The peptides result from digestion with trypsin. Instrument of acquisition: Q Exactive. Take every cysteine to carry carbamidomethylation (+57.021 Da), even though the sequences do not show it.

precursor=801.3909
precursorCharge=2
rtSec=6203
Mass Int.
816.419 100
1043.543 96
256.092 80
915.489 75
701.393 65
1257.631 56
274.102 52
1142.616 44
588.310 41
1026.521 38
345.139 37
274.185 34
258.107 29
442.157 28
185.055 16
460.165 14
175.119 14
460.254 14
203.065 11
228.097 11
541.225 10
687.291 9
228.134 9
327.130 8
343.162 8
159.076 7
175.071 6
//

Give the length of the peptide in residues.
It has 16 residues.

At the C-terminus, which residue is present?
That is arginine (R).

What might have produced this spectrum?
DSAADVQVDLGAGEVR, 99%

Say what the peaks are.
159.076 is int SA | 175.071 is a2 | 175.119 is y1 | 185.055 is b2-H2O | 203.065 is b2 | 228.134 is int VQ | 256.092 is b3-H2O | 258.107 is int AAD | 274.102 is b3 | 274.185 is y2 | 327.130 is b4-H2O | 343.162 is int DVQ | 345.139 is b4 | 442.157 is b5-H2O | 460.165 is b5 | 460.254 is y4 | 541.225 is b6-H2O | 588.310 is y6 | 687.291 is b7 | 701.393 is y7 | 816.419 is y8 | 915.489 is y9 | 1026.521 is y10-NH3 | 1043.543 is y10 | 1142.616 is y11 | 1257.631 is y12

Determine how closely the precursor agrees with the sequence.
Theoretical m/z 801.3919; mass error -1.3 ppm.

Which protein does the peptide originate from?
Cation transporter (CAZ10_19680, A0A073A2Y9), residues 26 to 41; number of other genes with the same peptide: 2.

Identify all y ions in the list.
y1, y2, y4, y6, y7, y8, y9, y10, y11 and y12.